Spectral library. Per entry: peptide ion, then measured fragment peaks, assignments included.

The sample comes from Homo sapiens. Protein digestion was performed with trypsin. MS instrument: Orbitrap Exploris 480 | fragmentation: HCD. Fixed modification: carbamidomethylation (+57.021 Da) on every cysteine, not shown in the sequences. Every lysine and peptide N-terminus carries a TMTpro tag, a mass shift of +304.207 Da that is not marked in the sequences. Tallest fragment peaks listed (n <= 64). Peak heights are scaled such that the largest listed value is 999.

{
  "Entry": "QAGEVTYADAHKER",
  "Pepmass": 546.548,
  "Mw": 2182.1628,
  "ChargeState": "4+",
  "peak_list": [[110.071, 62, "immonium H"], [136.076, 371, "immonium Y"], [159.076, 30, "internal GE-CO"], [170.044, 73], [173.128, 45, "internal VT-CO"], [175.119, 147, "y1"], [183.113, 76, "internal VT-H2O"], [187.071, 206, "internal GE"], [201.123, 91, "internal VT"], [203.142, 57], [207.113, 28], [217.140, 80], [230.170, 88], [237.123, 223, "internal TY-CO"], [240.134, 27], [252.658, 114], [258.108, 50, "internal AGE"], [265.118, 49, "internal TY"], [281.169, 48], [305.214, 96, "intact tag"], [322.241, 94], [388.288, 28], [405.278, 75, "a1"], [432.269, 40], [433.272, 702, "b1"], [437.265, 53, "y4 2+"], [445.748, 44], [472.783, 383, "y5 2+"], [476.315, 42, "a2"], [504.309, 294, "b2"], [530.296, 148, "y6 2+"], [544.304, 31, "b3-NH3"], [561.331, 476, "b3"], [565.815, 387, "y7 2+"], [647.346, 328, "y8 2+"], [662.378, 200, "a4"], [688.865, 28, "y9-H2O 2+"], [689.369, 74], [690.373, 999, "b4"], [697.368, 27], [697.870, 434, "y9 2+"], [747.404, 78, "y10 2+"], [761.447, 35, "a5"], [787.431, 69], [788.435, 74], [789.441, 239, "b5"], [872.478, 46, "b6-H2O"], [890.489, 35, "b6"], [904.467, 35], [973.496, 42], [974.502, 55], [975.503, 91], [1121.544, 26], [1130.622, 28, "y7"], [1136.561, 65], [1137.563, 83], [1138.567, 141], [1221.600, 31, "b9-H2O"], [1222.593, 33, "b9-NH3"], [1237.607, 90], [1238.611, 135], [1239.615, 210, "b9"], [1337.679, 32], [1338.684, 54]]
}
P(correct): 99%